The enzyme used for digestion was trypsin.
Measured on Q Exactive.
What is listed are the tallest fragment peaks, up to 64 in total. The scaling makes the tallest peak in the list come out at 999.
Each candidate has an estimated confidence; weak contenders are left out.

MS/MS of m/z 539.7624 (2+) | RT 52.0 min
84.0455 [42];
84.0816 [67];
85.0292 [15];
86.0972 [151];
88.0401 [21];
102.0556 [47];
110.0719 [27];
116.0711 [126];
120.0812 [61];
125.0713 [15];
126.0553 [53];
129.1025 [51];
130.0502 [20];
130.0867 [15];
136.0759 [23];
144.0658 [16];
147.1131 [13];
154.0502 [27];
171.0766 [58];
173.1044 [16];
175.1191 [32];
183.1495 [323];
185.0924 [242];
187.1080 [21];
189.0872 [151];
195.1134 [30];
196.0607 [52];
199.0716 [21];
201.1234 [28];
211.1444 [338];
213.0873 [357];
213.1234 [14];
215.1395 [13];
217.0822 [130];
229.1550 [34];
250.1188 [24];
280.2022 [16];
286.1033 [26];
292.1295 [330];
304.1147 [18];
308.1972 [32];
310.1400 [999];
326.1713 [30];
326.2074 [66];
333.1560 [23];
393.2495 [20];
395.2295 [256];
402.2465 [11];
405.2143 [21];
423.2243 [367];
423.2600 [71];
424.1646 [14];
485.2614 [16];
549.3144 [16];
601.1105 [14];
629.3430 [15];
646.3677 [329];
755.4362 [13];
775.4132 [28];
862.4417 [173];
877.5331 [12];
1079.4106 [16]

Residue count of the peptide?
Peptide length = 9 residues.

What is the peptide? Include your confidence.
SESEPFNLR [near certain]

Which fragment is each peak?
646.37 y5
862.44 y7
86.10 immonium L/I
189.09 a2
217.08 b2
120.08 immonium F
102.06 immonium E
84.05 immonium E-H2O
175.12 y1
775.41 y6
286.10 b3-H2O
199.07 b2-H2O
304.11 b3
549.31 y4
629.34 y5-NH3
402.25 y3

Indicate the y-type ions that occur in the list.
y1, y3, y4, y5, y6 and y7.

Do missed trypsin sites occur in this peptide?
There are none.

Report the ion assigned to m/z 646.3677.
m/z 646.3677 is y5: the last 5 residues (PFNLR), charge 1+.